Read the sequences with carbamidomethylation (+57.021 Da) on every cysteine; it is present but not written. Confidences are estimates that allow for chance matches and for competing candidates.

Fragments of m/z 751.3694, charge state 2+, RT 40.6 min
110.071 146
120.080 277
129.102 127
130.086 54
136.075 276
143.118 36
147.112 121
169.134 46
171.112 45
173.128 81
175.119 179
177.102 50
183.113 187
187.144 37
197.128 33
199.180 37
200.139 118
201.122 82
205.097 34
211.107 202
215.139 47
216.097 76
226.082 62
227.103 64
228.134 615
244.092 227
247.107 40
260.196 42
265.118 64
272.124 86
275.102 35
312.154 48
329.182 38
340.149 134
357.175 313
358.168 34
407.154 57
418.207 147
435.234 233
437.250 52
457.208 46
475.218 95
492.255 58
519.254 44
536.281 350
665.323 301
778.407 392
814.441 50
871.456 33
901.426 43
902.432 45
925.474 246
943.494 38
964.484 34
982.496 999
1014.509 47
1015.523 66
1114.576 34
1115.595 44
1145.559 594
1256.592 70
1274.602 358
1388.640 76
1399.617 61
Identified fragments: [(175.119, "y1 +R"), (435.234, "y3 +PY"), (536.281, "y4 +T"), (665.323, "y5 +E"), (778.407, "y6 +L"), (925.474, "y7 +F"), (982.496, "y8 +G"), (1145.559, "y9 +Y"), (1274.602, "y10 +E"), (1388.640, "y11 +N"), (228.134, "b2 +LN"), (357.175, "b3 +E"), (418.207, "y3-17"), (519.254, "y4-17"), (964.484, "y8-18"), (1256.592, "y10-18"), (211.107, "b2-17"), (340.149, "b3-17"), (200.139, "a2"), (329.182, "a3"), (177.102, "int GF-28"), (205.097, "int GF"), (216.097, "int NE-28"), (226.082, "int NE-18"), (244.092, "int NE"), (407.154, "int NEY"), (120.080, "imm F"), (136.075, "imm Y")]
Peptide call: LNEYGFLETPYR, 99%
Precursor mass error: -0.4 ppm; Intensity explained: 75%; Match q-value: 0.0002; Precursor neutral mass: 1500.724 Da; Residues the ladder does not order: P10-Y11

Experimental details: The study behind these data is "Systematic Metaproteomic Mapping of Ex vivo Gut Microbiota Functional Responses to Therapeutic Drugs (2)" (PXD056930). Recorded for this sample: organism: human gut metagenome; material: feces (ex vivo cultured gut microbiota). Protein cleavage by trypsin. The mass spectrometer used was Orbitrap Exploris 480, with HCD as the fragmentation method.